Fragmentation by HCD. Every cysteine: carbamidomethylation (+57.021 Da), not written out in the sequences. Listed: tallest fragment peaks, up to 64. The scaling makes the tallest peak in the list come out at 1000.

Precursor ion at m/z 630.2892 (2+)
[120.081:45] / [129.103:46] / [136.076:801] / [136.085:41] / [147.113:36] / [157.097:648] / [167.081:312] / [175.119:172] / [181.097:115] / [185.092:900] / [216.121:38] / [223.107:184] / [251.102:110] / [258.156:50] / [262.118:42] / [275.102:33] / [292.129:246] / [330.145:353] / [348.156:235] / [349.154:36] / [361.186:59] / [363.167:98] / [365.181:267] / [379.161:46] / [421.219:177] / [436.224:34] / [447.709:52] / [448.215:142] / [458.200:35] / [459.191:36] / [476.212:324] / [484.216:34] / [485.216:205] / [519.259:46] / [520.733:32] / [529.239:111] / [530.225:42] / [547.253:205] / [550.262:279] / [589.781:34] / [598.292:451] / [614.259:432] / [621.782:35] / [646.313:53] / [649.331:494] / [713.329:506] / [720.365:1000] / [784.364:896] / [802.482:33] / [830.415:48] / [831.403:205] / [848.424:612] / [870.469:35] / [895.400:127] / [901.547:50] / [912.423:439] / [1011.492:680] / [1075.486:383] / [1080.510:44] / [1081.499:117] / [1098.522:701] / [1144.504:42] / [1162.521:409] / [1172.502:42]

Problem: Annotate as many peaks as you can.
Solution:
136.076: imm(Y)
157.097: a2
167.081: b2-H2O
175.119: y1
185.092: b2
223.107: int(SY-CO)
251.102: int(SY)
258.156: y2-CH4SO
292.129: int(YQ)
330.145: b3-H2O
348.156: b3
363.167: int(YQA)
379.161: int(SYQ)
421.219: y3-CH4SO
447.709: y7-H2O²⁺
448.215: a4
458.200: b4-H2O
459.191: b4-NH3
476.212: b4
485.216: y3
519.259: a5
529.239: b5-H2O
530.225: b5-NH3
547.253: b5
550.262: y4-CH4SO
598.292: parent-CH4SO²⁺
614.259: y4
621.782: parent-NH3²⁺
646.313: b6
649.331: y5-CH4SO
713.329: y5
720.365: y6-CH4SO
784.364: y6
848.424: y7-CH4SO
895.400: y7-NH3
912.423: y7
1011.492: y8-CH4SO
1075.486: y8
1098.522: y9-CH4SO
1144.504: y9-H2O
1162.521: y9

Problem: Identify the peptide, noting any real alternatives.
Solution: PSYQAVEYM(ox)R
Confidence: 99%

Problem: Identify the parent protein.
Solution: N(4)-(beta-N-acetylglucosaminyl)-L-asparaginase (AGA, P20933), residues 268 to 277.